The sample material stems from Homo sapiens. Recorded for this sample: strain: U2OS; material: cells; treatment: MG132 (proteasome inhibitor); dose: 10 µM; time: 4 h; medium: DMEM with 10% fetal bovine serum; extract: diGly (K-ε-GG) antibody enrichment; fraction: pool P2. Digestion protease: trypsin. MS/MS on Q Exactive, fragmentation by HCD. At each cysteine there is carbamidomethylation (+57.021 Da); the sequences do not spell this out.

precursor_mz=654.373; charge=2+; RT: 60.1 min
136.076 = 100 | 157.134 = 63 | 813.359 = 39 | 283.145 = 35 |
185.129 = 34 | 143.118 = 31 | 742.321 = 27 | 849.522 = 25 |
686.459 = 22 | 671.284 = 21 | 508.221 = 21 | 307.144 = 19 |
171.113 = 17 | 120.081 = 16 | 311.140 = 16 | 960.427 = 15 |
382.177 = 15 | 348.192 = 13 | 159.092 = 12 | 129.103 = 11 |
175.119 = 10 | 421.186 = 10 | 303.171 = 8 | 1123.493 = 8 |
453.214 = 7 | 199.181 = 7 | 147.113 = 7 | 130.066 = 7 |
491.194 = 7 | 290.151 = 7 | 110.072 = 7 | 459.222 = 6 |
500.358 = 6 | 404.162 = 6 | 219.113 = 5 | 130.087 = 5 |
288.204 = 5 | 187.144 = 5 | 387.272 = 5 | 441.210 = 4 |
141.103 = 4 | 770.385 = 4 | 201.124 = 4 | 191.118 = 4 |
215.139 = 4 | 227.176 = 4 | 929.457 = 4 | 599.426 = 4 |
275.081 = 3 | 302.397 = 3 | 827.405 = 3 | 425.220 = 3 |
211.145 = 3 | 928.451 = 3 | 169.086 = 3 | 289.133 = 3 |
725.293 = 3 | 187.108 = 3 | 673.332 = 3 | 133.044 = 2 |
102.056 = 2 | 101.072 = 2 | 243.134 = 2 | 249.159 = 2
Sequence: DTK[+114.0429]YSVIVIR
Assignment confidence: almost certain
Modified residues: a diglycine remnant of ubiquitin on K3; Monoisotopic mass: 1306.7245 Da; Share of listed intensity explained: 25%; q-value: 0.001; Species: Homo sapiens; Observed mass: 1306.731 Da; Stretches of unproven order: D1-K3
Matched peaks: 175.119 y1, 288.204 y2, 387.272 y3, 500.358 y4, 599.426 y5, 686.459 y6, 849.522 y7, 459.222 b3, 441.210 b3-H2O, 136.076 imm(Y)
Apparently also in the isolation window: AIYFAAYSNCK (2+, m/z 654.31): 147.113 y1, 185.129 b2, 307.144 y2, 348.192 b3, 421.186 y3, 508.221 y4, 671.284 y5, 742.321 y6, 813.359 y7, 960.427 y8, 1123.493 y9